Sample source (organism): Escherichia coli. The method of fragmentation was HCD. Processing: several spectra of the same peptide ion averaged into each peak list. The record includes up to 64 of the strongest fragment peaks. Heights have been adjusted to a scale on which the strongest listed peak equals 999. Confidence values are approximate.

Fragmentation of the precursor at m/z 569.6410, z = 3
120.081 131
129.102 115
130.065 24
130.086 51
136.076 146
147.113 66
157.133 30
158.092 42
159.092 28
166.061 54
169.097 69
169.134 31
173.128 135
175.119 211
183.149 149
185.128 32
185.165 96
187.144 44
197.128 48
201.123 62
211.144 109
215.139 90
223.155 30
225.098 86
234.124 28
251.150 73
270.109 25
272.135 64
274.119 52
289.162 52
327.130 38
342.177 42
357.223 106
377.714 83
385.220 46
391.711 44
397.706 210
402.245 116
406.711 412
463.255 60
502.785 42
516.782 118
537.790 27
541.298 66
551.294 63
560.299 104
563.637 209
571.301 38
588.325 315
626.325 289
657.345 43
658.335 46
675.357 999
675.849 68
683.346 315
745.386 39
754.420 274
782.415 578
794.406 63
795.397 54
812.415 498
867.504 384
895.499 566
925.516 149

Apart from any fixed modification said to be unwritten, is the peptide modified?
No, nothing to report.

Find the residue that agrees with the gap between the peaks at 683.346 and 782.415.
The two peaks differ by 99.069; this matches valine (V), residue mass 99.068.

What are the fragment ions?
175.119 = y1, 289.162 = y2, 402.245 = y3, 588.325 = y4, 675.357 = y5, 812.415 = y6, 406.711 = y6++, 463.255 = y7++, 541.298 = y9++, 675.849 = y12++, 201.123 = b2, 357.223 = b3, 626.325 = b6, 683.346 = b7, 342.177 = b7++, 782.415 = b8, 391.711 = b8++, 895.499 = b9, 516.782 = b10++, 560.299 = b11++, 158.092 = y1-NH3, 272.135 = y2-NH3, 385.220 = y3-NH3, 571.301 = y4-NH3, 657.345 = y5-H2O, 658.335 = y5-NH3, 794.406 = y6-H2O, 795.397 = y6-NH3, 397.706 = y6-H2O++, 745.386 = y13-NH3++, 551.294 = b11-H2O++, 173.128 = a2, 754.420 = a8, 867.504 = a9, 563.637 = precursor-H2O+++, 223.155 = internal IH-CO, 225.098 = internal HS, 251.150 = internal IH, 270.109 = internal PGD, 274.119 = internal SW, 327.130 = internal PGDG, 159.092 = W immonium

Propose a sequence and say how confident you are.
{"SLRPGDGVIHSWLNR": "firm"}

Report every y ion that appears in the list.
y1, y2, y3, y4, y5, y6, y7, y9 and y12.

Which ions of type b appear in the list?
b2, b3, b6, b7, b8, b9, b10 and b11.

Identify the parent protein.
Aconitate hydratase B (acnB, P36683), residues 471 to 485.